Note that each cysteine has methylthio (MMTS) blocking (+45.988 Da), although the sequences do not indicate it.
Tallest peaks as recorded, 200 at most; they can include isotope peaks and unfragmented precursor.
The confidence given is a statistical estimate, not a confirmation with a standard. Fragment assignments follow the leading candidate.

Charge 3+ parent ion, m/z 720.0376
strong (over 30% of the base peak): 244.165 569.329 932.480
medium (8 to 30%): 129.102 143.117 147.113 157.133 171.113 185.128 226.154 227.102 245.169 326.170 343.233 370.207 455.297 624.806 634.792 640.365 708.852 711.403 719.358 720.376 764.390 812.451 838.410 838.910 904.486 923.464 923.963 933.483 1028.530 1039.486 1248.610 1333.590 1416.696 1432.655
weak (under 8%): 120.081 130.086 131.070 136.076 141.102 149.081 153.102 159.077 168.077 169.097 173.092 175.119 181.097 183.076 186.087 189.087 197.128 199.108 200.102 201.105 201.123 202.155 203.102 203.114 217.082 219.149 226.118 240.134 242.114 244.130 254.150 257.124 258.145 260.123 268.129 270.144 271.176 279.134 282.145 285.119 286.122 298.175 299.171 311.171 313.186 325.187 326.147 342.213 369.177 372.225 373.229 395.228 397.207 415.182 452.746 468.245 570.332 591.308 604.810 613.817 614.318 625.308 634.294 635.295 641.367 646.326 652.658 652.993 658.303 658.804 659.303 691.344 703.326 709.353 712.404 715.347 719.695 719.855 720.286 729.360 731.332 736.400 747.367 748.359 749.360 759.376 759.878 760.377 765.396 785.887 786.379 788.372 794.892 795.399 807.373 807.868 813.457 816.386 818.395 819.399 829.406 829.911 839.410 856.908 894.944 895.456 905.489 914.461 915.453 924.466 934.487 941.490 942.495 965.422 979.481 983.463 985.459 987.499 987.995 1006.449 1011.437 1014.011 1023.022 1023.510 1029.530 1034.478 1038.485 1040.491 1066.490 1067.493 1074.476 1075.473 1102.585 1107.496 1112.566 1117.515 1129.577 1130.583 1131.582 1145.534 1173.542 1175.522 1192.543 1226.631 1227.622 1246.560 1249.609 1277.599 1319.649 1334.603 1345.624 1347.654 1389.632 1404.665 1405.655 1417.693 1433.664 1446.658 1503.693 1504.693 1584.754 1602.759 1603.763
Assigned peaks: nothing assigned
Best hit: not identified

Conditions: The specimen is from Marchantia polymorpha. Proteins were cut into peptides with trypsin. The peptide ions were fragmented by HCD; the mass spectrometer was Orbitrap Exploris 480.